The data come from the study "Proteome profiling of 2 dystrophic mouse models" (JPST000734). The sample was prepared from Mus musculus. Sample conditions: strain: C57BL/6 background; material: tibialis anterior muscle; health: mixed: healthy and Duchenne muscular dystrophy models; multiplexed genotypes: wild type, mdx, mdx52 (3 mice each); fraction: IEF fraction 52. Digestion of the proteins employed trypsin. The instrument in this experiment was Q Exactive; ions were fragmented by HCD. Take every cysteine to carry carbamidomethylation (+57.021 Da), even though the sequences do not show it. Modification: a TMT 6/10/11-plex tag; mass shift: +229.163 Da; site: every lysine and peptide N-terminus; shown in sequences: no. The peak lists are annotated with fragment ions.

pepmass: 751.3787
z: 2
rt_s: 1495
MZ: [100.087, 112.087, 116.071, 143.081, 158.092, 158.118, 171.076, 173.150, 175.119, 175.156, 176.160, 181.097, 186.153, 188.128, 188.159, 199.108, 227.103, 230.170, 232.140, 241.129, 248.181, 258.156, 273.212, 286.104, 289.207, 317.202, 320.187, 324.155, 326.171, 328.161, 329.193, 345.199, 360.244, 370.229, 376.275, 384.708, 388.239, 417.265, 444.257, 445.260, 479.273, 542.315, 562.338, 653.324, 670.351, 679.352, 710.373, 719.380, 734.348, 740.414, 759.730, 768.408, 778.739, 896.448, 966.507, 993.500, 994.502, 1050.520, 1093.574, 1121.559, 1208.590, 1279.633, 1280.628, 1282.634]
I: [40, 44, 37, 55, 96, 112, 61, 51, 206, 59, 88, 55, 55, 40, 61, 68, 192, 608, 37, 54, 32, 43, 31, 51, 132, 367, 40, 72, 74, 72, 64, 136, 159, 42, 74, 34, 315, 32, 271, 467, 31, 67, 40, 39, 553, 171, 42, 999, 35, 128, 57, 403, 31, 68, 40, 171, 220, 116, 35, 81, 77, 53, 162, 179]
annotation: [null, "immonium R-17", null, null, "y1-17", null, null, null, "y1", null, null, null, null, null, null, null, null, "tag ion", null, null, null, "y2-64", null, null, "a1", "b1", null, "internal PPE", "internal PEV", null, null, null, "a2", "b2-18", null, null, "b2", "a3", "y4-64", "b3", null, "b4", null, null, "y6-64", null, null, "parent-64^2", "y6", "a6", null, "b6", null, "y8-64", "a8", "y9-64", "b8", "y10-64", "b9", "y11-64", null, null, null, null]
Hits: {"SAGPPEPEVSM[Oxidation]R": "99%"}
Mass error: -1.1 ppm
Intensity explained: 70%
Bond coverage: 8 of 11
Protein: Protein kinase C theta type (Prkcq, Q02111)
Protein positions: 356-367
Precursor neutral mass: 1500.743 Da
Order taken from the database: P5-E6, P7-E8, S10-M11